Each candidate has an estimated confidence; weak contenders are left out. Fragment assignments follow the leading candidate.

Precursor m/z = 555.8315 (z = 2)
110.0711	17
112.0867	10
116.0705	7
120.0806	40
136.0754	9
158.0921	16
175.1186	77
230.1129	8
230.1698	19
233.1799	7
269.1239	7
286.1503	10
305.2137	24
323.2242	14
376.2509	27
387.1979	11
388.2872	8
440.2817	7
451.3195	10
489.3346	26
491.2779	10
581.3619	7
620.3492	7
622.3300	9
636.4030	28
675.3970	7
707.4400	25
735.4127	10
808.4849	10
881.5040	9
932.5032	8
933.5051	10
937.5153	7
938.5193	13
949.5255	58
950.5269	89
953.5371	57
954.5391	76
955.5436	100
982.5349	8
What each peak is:
112.0867	imm R-17
120.0806	imm F
158.0921	y1-17
175.1186	y1
286.1503	y2-17
305.2137	whole tag
376.2509	b1
387.1979	y3-17
489.3346	b2
622.3300	y5
636.4030	b3
707.4400	b4
735.4127	y6
808.4849	b5
Candidate peptides:
1) [TMTpro]-AIFATQR: low
2) [TMTpro]-ALFATQR: low
The sequence fits with Ile and with Leu.

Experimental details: Organism of origin: Homo sapiens. Proteins were digested with trypsin. Instrument and fragmentation method: Orbitrap Exploris 480, HCD.